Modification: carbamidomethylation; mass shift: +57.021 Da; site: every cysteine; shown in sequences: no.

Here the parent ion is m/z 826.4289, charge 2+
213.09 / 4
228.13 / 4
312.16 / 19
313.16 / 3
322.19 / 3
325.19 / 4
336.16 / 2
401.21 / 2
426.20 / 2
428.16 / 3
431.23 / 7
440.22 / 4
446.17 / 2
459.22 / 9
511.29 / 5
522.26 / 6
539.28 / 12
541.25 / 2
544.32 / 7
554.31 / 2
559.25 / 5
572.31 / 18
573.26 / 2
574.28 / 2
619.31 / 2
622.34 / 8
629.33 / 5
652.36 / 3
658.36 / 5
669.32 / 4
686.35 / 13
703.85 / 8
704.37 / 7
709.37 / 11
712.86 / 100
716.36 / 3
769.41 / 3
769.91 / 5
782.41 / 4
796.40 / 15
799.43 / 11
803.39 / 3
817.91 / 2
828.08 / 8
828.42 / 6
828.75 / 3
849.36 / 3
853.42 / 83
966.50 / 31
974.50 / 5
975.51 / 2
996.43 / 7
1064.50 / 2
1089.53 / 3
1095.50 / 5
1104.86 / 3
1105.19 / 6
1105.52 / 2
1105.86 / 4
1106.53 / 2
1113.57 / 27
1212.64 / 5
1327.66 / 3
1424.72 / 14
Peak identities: y2 +FR = 322.19, y5 +SNV = 622.34, y6 +S = 709.37, y7 +S = 796.40, y8 +G = 853.42, y9 +L = 966.50, y10 +F = 1113.57, y11 +V = 1212.64, y12 +D = 1327.66, y13 +P = 1424.72, y13(2+) = 712.86, y14(2+) +L = 769.41, b2 +NL = 228.13, b3 +P = 325.19, b4 +D = 440.22, b5 +V = 539.28, b6 +F = 686.35, b7 +L = 799.43, y13-18(2+) = 703.85, b5-17 = 522.26, b6-17 = 669.32, b7-17 = 782.41, a5 = 511.29, a6 = 658.36, p-17(2+) = 817.91, internal PDV = 312.16, internal PDVF = 459.22, internal PDVFL = 572.31, internal PDVFLG = 629.33, y14(2+)+i = 769.91
Possible peptides:
1) NLPDVFLGSSSNVFR [secure]
Elemental formula: C74H114N20O23
Calculated mass: 1650.8366 Da
Matched intensity: 78%
Bonds covered: 11 of 14
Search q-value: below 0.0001
Precursor neutral mass: 1650.843 Da

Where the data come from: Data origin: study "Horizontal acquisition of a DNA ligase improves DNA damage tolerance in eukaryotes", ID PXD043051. The origin of the sample is Adineta vaga. Proteins were proteolysed with trypsin. The instrument in this experiment was timsTOF Pro.